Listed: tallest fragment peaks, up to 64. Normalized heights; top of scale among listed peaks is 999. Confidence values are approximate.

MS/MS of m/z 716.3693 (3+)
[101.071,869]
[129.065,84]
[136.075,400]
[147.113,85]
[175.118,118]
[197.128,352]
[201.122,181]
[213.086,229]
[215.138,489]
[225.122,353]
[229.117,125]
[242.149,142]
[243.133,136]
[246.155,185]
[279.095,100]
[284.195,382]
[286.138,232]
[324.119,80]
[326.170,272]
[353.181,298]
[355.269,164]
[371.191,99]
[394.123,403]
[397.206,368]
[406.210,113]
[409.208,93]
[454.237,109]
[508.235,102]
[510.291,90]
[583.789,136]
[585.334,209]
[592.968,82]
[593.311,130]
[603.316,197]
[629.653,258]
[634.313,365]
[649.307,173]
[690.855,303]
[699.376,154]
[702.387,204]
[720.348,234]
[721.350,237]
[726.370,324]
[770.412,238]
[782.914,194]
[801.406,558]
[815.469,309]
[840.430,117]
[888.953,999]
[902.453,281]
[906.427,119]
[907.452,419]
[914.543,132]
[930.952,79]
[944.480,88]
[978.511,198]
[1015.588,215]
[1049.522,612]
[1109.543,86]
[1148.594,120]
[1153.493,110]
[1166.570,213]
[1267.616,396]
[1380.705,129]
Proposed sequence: ELQPDLAITGMAHANPLEAR
Probability: 0.99
Monoisotopic mass: 2146.0841 Da
Backbone bonds with an ion: 16 of 19
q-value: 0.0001
From protein: Light-independent protochlorophyllide reductase subunit N (chlN, P26156)
Location: 394-413
Organism: Marchantia polymorpha
What each peak is: 101.071 = imm(Q), 175.118 = y1, 215.138 = a2, 225.122 = b2-H2O, 243.133 = b2, 246.155 = y2, 326.170 = internal PDL, 353.181 = b3-H2O, 371.191 = b3, 397.206 = internal PDLA, 454.237 = y8 2+, 510.291 = internal PDLAI, 583.789 = y11 2+, 585.334 = y5, 592.968 = y17 3+, 634.313 = y12 2+, 690.855 = y13 2+, 699.376 = y6, 726.370 = y14 2+, 770.412 = y7, 782.914 = y15 2+, 840.430 = y16 2+, 888.953 = y17 2+, 978.511 = y9, 1109.543 = y10, 1166.570 = y11, 1267.616 = y12, 1380.705 = y13
Probably co-isolated: YDDMWAGWC[Carbamidomethyl]VK, 2+, precursor 715.80. Ions: 147.113 = y1, 279.095 = b2, 394.123 = b3, 406.210 = y3, 649.307 = y5, 720.348 = y6, 906.427 = y7

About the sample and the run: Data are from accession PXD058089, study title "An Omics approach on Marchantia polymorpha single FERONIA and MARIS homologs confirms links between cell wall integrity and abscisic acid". Organism of origin: Marchantia polymorpha. Sample conditions: run type: fraction series; material: thallus with rhizoids; pooled conditions: Tak-1, Tak-2, Mpfer-1, Mpmri-1; extract: strong cation exchange fractionation; fraction: SCX fraction 7. Peptides were generated by digestion with trypsin. Instrument: Q Exactive Plus (fragmentation by HCD).